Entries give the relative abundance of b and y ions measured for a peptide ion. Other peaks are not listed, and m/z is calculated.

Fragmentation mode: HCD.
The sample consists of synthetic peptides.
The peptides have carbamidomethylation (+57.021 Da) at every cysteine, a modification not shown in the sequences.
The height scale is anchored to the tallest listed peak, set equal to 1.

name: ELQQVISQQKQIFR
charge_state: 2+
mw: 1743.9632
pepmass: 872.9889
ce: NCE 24
mz: [175.119, 322.187, 371.193, 435.271, 499.251, 563.330, 598.320, 687.896, 691.425, 711.404, 751.926, 808.468, 819.484, 947.542, 1034.574, 1147.658, 1246.727, 1374.785]
intensity: [0.23, 0.24, 0.09, 0.08, 0.30, 0.31, 0.51, 0.29, 0.19, 0.20, 0.58, 0.17, 0.16, 0.18, 1.00, 0.79, 0.25, 0.20]
label: ["y1", "y2", "b3", "y3", "b4", "y4", "b5", "y11++", "y5", "b6", "y12++", "y13++", "y6", "y7", "y8", "y9", "y10", "y11"]

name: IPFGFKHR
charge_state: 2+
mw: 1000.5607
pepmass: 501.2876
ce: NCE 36
mz: [175.119, 211.144, 294.174, 312.178, 322.685, 396.219, 415.234, 440.273, 444.746, 587.341, 644.363, 791.431, 888.484]
intensity: [0.40, 0.12, 0.02, 0.12, 0.10, 0.42, 0.02, 0.16, 0.79, 0.13, 0.99, 1.00, 0.33]
label: ["y1", "b2", "y4++", "y2", "y5++", "y6++", "b4", "y3", "y7++", "y4", "y5", "y6", "y7"]

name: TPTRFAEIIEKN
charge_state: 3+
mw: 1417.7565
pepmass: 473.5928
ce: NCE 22
mz: [133.061, 199.108, 252.145, 261.156, 302.166, 308.687, 337.685, 373.208, 390.198, 402.206, 408.727, 456.257, 458.748, 503.282, 515.290, 560.311, 579.811, 603.325, 610.835, 616.366, 643.859, 659.362, 674.362, 745.409, 803.405, 816.446, 916.489, 1029.573, 1158.615]
intensity: [0.25, 0.16, 0.24, 0.18, 0.04, 0.22, 0.25, 0.02, 0.47, 0.73, 0.04, 0.04, 0.49, 0.98, 0.15, 0.09, 0.07, 0.04, 1.00, 0.40, 0.09, 0.89, 0.13, 0.18, 0.64, 0.04, 0.31, 0.05, 0.09]
label: ["y1", "b2", "y4++", "y2", "b5++", "y5++", "b6++", "y6++", "y3", "b7++", "y7++", "b4", "b8++", "y4", "b9++", "y9++", "b10++", "b5", "y10++", "y5", "b11++", "y11++", "b6", "y6", "b7", "y7", "b8", "b9", "b10"]

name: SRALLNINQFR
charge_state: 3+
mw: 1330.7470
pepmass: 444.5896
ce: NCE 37
mz: [158.092, 175.119, 244.140, 315.178, 322.187, 428.262, 450.246, 541.346, 564.289, 655.389, 677.373, 768.473, 791.416]
intensity: [0.12, 0.35, 0.14, 0.21, 0.20, 0.91, 0.32, 0.50, 0.79, 1.00, 0.18, 0.04, 0.07]
label: ["b3++", "y1", "b2", "b3", "y2", "b4", "y3", "b5", "y4", "b6", "y5", "b7", "y6"]

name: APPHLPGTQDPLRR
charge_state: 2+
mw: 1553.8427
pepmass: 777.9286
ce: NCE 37
mz: [169.097, 175.119, 403.209, 516.293, 541.357, 693.884, 742.410, 1014.500, 1039.564, 1152.648, 1386.760]
intensity: [0.35, 0.89, 0.37, 0.55, 1.00, 0.11, 0.26, 0.21, 0.52, 0.09, 0.09]
label: ["b2", "y1", "b4", "b5", "y4", "y12++", "y13++", "b10", "y9", "y10", "y12"]